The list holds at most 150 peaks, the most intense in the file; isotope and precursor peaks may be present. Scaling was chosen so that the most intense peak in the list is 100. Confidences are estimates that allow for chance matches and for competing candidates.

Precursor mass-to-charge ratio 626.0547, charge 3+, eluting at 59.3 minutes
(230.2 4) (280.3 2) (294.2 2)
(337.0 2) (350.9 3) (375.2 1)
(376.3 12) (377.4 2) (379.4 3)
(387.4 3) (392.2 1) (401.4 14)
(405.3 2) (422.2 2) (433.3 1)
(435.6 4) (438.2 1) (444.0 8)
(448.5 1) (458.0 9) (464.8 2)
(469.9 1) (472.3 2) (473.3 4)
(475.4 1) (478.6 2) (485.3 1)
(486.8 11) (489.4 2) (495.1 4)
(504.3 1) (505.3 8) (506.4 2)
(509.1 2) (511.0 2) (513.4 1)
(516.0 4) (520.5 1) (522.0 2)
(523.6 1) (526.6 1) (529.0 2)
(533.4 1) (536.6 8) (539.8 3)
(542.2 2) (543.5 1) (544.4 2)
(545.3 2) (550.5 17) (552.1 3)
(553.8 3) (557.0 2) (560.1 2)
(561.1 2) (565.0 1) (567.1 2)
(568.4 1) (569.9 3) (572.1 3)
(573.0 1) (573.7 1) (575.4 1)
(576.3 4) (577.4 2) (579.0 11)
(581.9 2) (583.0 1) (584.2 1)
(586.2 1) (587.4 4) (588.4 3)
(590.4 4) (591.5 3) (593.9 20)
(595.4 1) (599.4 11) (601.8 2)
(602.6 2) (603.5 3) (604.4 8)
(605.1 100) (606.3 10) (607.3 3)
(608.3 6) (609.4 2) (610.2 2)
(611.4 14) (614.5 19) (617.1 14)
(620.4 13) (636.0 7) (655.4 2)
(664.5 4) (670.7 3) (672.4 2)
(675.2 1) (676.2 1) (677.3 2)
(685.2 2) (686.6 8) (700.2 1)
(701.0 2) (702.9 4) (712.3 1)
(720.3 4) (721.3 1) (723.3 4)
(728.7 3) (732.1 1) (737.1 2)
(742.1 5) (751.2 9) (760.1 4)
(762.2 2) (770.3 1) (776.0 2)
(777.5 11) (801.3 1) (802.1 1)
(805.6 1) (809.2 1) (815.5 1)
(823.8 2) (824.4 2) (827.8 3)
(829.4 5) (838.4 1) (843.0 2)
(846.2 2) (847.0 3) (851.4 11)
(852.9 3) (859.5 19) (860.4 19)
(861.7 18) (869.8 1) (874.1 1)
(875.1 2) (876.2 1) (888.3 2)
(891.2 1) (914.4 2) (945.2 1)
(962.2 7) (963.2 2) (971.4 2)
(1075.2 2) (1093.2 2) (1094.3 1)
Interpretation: [+229.1629]-K[+229.1629]ITIGQGNTEK[+229.1629]
Confidence: very strong
PTMs: a TMT 6/10/11-plex tag on the N-terminus, a TMT 6/10/11-plex tag on K1 and a TMT 6/10/11-plex tag on K11 | Chemical formula: C74[13C]12H149N18[15N]3O24 | Share of listed intensity explained: 19% | Protein's organism: Homo sapiens | Order not shown by the fragments: I2-T3, N8-T9
Annotation: y(1) 376.3, y(1) isotope 377.4, b(3)++ 401.4, b(4)++ 458.0, b(5)++ 486.8, y(2) 505.3, y(2) isotope 506.4, b(6)++ 550.5, b(7)++ 579.0, b(1) 587.4, precursor-H2O+++ 620.4, y(4) 720.3, y(4) isotope 721.3, b(10)++ 751.2, y(5) 777.5

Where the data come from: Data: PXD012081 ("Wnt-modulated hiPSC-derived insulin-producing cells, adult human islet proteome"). The sample is from Homo sapiens. Digestion was done with trypsin. Mass spectrometer: Orbitrap Fusion. Fragmentation method: CID. Expect fragment mass errors of up to 0.5 m/z.